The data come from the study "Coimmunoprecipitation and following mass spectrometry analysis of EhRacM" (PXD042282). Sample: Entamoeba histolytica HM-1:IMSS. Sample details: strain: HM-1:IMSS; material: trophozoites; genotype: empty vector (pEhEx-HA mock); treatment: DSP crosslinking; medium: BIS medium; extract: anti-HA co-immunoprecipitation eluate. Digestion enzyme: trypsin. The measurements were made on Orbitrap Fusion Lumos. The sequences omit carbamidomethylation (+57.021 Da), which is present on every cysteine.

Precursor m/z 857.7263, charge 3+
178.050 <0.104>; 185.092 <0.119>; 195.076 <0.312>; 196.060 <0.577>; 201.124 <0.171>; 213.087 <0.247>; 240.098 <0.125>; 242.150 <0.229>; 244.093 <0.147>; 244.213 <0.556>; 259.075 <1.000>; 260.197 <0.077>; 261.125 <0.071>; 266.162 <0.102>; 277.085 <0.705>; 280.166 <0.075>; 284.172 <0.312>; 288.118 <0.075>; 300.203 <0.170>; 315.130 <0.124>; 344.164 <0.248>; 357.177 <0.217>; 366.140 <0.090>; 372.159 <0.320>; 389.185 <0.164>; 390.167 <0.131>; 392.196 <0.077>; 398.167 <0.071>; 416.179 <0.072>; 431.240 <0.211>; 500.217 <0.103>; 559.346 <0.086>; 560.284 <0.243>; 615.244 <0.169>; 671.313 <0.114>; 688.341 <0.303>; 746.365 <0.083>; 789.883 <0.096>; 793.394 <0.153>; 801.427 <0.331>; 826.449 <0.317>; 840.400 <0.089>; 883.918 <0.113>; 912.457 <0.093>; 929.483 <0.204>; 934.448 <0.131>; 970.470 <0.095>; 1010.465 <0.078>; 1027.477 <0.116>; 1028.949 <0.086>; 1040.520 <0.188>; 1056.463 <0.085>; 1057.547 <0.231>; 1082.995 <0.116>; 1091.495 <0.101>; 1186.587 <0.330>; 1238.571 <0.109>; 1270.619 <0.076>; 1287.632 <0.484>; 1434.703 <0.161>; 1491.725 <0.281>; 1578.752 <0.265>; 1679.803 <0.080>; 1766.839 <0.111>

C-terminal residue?
The residue is lysine (K).

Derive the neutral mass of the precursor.
M = (m/z − 1.00728) × 3 = 2570.157 Da.

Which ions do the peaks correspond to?
ion	m/z
y2	284.172
y3	431.240
y4	560.284
y5	688.341
y6	801.427
y7	929.483
y8	1057.547
y9	1186.587
y10	1287.632
y11	1434.703
y12	1491.725
y12^2	746.365
y13	1578.752
y13^2	789.883
y14	1679.803
y14^2	840.400
y15	1766.839
y15^2	883.918
y16^2	934.448
y18^2	1027.477
b2	277.085
b3	390.167
y2-H2O	266.162
y5-NH3	671.313
y7-NH3	912.457
y8-NH3	1040.520
y19-NH3^2	1082.995
b2-CH4SO	213.087
b2-H2O	259.075
b3-H2O	372.159
b4-H2O	500.217
b5-H2O	615.244
int IQ	242.150
int QD	244.093
int M(ox)I	261.125
int DAT	288.118
int QDA	315.130
int IQD	357.177
int M(ox)IQ	389.185
int QDAT	416.179

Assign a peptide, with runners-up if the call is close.
#1 EM(ox)IQDATSTSGFTEQQLQEFHK [near certain]

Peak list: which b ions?
b2 and b3.

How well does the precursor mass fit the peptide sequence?
m/z calculated: 857.7271. Resulting error: -0.9 ppm.

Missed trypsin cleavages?
There are none.

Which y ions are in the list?
y2, y3, y4, y5, y6, y7, y8, y9, y10, y11, y12, y13, y14, y15, y16 and y18.